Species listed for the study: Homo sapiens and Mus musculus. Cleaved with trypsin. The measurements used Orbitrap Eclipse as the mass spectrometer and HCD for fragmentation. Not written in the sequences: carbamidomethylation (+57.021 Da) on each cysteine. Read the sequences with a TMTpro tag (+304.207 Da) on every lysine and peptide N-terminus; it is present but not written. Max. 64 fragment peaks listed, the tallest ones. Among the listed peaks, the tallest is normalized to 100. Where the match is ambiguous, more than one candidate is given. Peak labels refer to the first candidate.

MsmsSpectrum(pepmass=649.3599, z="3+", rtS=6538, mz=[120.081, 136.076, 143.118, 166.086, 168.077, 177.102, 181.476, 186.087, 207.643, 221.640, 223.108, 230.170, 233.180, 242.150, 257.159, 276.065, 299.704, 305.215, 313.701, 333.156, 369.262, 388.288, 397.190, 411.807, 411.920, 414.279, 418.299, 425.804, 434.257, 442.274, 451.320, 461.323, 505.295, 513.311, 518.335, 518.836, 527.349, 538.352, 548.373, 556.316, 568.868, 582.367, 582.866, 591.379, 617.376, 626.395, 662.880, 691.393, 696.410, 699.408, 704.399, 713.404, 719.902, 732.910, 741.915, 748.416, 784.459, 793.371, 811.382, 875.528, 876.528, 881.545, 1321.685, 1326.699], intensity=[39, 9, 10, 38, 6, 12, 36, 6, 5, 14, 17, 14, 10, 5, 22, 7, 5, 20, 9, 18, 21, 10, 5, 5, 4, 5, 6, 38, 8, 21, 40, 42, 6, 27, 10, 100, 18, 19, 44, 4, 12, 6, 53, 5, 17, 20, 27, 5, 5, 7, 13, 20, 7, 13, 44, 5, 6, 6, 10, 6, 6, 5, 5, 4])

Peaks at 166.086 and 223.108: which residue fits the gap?
A residue mass of 57.021, that of glycine (G), matches the observed gap of 57.022.

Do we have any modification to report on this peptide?
No modifications to list.

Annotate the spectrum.
166.09: y1 +F, 223.11: y2 +G, 369.26: b1^2 +K, 425.80: b2^2 +L, 461.32: b3^2 +A, 518.84: b4^2 +D, 582.87: b5^2 +Q, 662.88: b6^2 +C, 713.40: b7^2 +T, 741.92: b8^2 +G, 333.16: y3-18, 704.40: b7-18^2, 732.91: b8-18^2, 186.09: internal QG, 242.15: internal LQ, 120.08: F immonium, 305.22: intact tag

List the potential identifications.
KLADQCTGLQGF
Certainty: 99%

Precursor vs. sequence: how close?
Referenced to the computed m/z of 649.3602, the error is -0.5 ppm.